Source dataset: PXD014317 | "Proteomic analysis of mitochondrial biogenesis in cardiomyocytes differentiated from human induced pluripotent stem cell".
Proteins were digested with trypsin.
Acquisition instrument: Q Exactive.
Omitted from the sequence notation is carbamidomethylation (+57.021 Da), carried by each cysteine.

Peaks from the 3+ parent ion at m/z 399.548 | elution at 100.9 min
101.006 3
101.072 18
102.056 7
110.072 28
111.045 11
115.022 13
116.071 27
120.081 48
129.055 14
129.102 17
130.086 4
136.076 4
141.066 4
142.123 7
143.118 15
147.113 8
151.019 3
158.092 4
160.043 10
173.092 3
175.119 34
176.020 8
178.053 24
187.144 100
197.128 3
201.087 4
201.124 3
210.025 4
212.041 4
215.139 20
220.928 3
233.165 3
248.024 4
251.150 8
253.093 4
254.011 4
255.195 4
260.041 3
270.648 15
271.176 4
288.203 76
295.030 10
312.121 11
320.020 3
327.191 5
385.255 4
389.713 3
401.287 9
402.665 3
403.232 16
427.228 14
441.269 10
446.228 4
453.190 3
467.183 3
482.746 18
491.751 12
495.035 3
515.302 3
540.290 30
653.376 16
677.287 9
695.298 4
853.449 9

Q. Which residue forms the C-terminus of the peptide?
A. Arginine [R].

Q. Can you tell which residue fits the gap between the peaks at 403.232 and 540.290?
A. They sit 137.058 apart, and that matches histidine (H) (residue mass 137.059).

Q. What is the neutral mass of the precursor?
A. The calculation (m/z − 1.00728) × 3 returns 1195.622 Da.

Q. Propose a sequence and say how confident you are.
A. GGRICLHDIR, 0.99

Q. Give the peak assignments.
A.
- y1, 175.119
- y2, 288.203
- y3, 403.232
- y4, 540.290
- y4++, 270.648
- y5, 653.376
- y5++, 327.191
- y1-NH3, 158.092
- y2-NH3, 271.176
- imm(H), 110.072

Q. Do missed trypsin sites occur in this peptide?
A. The chain stayed uncut after R3, which makes 1.

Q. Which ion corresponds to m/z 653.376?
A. m/z 653.376 is assigned as y5, that is, the last 5 residues (LHDIR), charge 1+.